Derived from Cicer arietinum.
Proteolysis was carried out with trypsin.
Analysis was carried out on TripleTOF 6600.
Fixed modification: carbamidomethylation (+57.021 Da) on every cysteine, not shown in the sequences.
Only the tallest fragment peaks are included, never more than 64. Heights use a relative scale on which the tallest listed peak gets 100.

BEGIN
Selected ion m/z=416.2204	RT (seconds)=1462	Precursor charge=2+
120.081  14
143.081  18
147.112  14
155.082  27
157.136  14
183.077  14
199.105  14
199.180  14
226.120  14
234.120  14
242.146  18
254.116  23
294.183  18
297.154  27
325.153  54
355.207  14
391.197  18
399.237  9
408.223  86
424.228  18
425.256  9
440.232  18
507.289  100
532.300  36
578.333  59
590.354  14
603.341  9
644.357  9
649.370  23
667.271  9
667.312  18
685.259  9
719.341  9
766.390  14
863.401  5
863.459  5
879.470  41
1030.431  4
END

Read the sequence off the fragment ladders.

The uncharged mass of the precursor at m/z 416.2204 (2+) is 830.426 Da.

In the y series, reading runs from the C-terminus and begins at water plus a proton (19.018):
y1 147.112: +128.094 = K
y2 294.183: +147.071 = F
y3 408.223: +114.040 = N
y4 507.289: +99.066 = V
y5 578.333: +71.044 = A
y6 649.370: +71.037 = A
Gap from the last y ion to MH+: 182.06 = an open gap

The b ladder begins at 1.007 (a proton) and is read from the N-terminus:
b 183.077: +182.070 = an open gap
b 254.116: +71.039 = A
b 325.153: +71.037 = A
b 424.228: +99.075 = V
The gap from the last b ion to the whole peptide (MH+, less water) is 389.19, which corresponds to an open gap

Combined: [182.070]AAVNFK. These steps give only the mass of each gap.

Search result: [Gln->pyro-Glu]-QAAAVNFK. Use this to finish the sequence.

[Gln->pyro-Glu]-QA weighs 182.069, for the gap of 182.070.
Its calculated mass is 830.429 Da, and the precursor gives 830.426.

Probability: 99%
Explained peaks: {"imm F": 120.081, "internal-AA": 143.081, "y1": 147.112, "a2": 155.082, "b2": 183.077, "a3": 226.120, "b3": 254.116, "y2": 294.183, "b4": 325.153, "y3-NH3": 391.197, "y3": 408.223, "b5": 424.228, "y4": 507.289, "y5": 578.333, "y6": 649.370, "b7-H2O": 667.312}